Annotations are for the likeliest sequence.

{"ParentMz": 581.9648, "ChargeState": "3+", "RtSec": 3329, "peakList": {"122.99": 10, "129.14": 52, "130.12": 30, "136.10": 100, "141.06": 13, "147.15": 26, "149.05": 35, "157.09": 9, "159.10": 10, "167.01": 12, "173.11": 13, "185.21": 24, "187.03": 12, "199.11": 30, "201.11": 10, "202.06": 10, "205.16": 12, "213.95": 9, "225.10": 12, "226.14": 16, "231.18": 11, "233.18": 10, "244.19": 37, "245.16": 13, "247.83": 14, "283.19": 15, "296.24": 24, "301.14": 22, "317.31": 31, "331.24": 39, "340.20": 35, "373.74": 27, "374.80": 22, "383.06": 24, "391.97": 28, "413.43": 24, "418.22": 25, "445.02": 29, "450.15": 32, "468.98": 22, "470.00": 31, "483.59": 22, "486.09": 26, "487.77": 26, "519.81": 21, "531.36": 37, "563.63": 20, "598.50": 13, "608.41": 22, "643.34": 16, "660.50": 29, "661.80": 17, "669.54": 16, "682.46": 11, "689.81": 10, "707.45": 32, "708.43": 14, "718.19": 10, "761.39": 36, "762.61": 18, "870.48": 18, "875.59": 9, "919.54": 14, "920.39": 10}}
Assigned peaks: y1-H2O = 129.14; immonium Y = 136.10; y1 = 147.15; b2 = 202.06; y2 = 244.19; y3 = 331.24; y4 = 418.22; y5 = 531.36; b10-H2O 2+ = 598.50; b5 = 608.41; y6-NH3 = 643.34; y6 = 660.50; b12 2+ or b6 = 707.45; y7 = 761.39; b7 = 870.48
ID: SNKDYVYLTEISSPK (0.99)
Modified residues: none | Precursor mass error: -0.1 ppm | Intensity explained: 35% | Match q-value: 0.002 | Observed mass: 1742.873 Da | Residues whose order the peaks leave open: S1-N2, K3-Y5, V6-Y7

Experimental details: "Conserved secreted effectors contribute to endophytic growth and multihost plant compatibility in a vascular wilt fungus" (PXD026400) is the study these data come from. Sample species: Fusarium oxysporum f. sp. lycopersici 4287. Sample details: strain: 4287; extract: secreted proteins, 3 kDa cutoff concentrate, in-gel trypsin digest. Proteins were proteolysed with trypsin. Instrument = LTQ Orbitrap Elite. Expect fragment mass errors of up to 0.5 m/z.